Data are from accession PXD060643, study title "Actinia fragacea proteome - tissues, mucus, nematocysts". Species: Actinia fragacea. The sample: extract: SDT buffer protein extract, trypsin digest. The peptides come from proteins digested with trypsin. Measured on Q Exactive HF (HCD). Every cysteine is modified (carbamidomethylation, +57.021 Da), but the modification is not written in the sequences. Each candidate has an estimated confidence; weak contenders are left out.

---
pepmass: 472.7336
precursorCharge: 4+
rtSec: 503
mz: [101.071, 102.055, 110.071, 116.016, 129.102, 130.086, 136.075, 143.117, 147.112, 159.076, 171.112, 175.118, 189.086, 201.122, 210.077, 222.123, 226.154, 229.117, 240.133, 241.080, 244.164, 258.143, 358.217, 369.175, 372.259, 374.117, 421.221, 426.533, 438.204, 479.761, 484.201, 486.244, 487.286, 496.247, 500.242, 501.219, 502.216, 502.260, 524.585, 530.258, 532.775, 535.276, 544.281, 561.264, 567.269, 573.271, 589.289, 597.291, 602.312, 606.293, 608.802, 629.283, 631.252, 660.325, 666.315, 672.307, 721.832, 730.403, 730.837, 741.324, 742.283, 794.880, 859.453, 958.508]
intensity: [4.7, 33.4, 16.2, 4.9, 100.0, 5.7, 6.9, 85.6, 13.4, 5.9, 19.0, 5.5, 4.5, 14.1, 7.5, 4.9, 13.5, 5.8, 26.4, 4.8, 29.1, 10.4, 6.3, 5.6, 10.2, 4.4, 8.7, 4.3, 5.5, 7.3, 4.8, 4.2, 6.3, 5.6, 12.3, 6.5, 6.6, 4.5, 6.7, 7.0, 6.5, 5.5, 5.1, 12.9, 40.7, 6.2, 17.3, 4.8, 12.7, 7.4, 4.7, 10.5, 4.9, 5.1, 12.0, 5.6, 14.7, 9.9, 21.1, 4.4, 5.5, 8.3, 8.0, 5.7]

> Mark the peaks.
102.055,imm E
129.102,y1-18
130.086,y1-17
143.117,a2
147.112,y1
171.112,b2
201.122,internal VE-28
226.154,y2-18
229.117,internal VE
240.133,internal EK-18
244.164,y2
258.143,internal EK
372.259,y3
374.117,internal EDE
421.221,y7-18^2
479.761,y8^2
487.286,y4
530.258,y13^3
535.276,y9-18^2
544.281,y9^2
573.271,y14^3
602.312,y5
606.293,y15^3
608.802,y10^2
666.315,y11^2
721.832,y12-18^2
730.403,y6
730.837,y12^2
794.880,y13^2
859.453,y7
958.508,y8

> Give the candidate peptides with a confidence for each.
AVEKEDEEVEKDDKPK - 99%

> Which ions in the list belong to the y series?
y1, y2, y3, y4, y5, y6, y7, y8, y9, y10, y11, y12, y13, y14 and y15.